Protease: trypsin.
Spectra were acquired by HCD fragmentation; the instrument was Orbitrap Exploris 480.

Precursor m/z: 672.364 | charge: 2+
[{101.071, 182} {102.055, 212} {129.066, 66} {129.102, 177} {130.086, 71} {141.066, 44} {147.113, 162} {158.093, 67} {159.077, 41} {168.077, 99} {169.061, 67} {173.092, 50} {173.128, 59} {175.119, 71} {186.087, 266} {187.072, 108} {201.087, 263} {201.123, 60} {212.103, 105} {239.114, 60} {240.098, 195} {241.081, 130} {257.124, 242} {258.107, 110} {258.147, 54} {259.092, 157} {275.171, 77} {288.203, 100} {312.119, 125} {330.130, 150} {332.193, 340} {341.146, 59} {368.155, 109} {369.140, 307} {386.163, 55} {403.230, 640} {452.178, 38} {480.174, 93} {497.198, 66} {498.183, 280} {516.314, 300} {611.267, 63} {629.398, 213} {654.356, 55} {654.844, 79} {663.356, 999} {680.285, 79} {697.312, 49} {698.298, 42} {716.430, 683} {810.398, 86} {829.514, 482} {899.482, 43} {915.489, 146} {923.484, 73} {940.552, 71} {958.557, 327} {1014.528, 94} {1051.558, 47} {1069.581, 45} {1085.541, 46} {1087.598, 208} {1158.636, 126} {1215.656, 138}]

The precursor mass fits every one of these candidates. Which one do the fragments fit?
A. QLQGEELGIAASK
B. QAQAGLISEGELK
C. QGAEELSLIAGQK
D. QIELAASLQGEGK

C fits best.

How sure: 99%
Assigned peaks: 101.071 is a1; 102.055 is Imm-E; 129.066 is internal GA; 129.102 is y1-H2O; 130.086 is y1-NH3; 147.113 is y1; 158.093 is a2; 168.077 is b2-H2O; 169.061 is b2-NH3; 173.092 is internal AE-CO; 173.128 is internal LS-CO; 186.087 is b2; 201.087 is internal AE; 201.123 is internal LS; 239.114 is b3-H2O; 240.098 is b3-NH3; 241.081 is internal EE-H2O; 257.124 is b3; 258.107 is internal GAE; 258.147 is y2-NH3; 259.092 is internal EE; 275.171 is y2; 312.119 is internal AEE-H2O; 330.130 is internal AEE; 332.193 is y3; 368.155 is b4-H2O; 369.140 is b4-NH3; 386.163 is b4; 403.230 is y4; 497.198 is b5-H2O; 498.183 is b5-NH3; 516.314 is y5; 611.267 is b6-NH3; 629.398 is y6; 663.356 is precursor-H2O 2+; 697.312 is b7-H2O; 698.298 is b7-NH3; 716.430 is y7; 810.398 is b8-H2O; 829.514 is y8; 923.484 is b9-H2O; 940.552 is y9-H2O; 958.557 is y9; 1069.581 is y10-H2O; 1087.598 is y10; 1158.636 is y11; 1215.656 is y12